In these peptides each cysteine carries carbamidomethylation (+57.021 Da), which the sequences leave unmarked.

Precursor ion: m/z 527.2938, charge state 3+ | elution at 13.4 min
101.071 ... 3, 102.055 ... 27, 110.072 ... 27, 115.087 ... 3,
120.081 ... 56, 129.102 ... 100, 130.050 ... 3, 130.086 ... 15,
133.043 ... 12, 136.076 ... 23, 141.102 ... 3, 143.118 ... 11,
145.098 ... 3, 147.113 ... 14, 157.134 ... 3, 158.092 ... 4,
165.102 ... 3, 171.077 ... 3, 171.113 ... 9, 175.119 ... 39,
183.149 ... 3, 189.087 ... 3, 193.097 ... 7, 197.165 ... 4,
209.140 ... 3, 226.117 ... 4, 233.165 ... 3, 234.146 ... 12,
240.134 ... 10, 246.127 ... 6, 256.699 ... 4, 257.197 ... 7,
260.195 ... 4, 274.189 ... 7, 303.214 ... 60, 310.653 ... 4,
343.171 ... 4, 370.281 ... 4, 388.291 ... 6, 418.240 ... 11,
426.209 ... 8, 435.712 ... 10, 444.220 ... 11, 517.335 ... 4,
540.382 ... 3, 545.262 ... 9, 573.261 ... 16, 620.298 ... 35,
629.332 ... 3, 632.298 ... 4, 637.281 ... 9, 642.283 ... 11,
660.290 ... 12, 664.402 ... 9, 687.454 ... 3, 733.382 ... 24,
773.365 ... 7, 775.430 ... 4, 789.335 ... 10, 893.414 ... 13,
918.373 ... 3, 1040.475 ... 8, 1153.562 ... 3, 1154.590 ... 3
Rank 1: KKAVLFCLSDDKR - very high
Modified residues: only the fixed ones
Monoisotopic mass: 1578.8552 Da
Mass error: +2.8 ppm
Matched intensity: 54%
Cleavages seen: 9 of 12
Species: Homo sapiens
Assignments: 120.081 [immonium F]; 129.102 [b2++]; 133.043 [immonium C(cam)]; 143.118 [internal AV-CO]; 158.092 [y1-NH3]; 171.113 [internal AV]; 175.119 [y1]; 257.197 [b2]; 303.214 [y2]; 310.653 [y5++]; 418.240 [y3]; 540.382 [b5]; 620.298 [y5]; 687.454 [b6]; 733.382 [y6]; 893.414 [y7]; 1040.475 [y8]; 1153.562 [y9]

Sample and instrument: The sample comes from Homo sapiens. Sample details: material: fibroblast cells; treatment: interleukin 1-beta; extract: nuclear protein fraction; method: data-dependent LC-MS/MS, Q Exactive, label-free. Digested with trypsin. How were the ions fragmented? By HCD.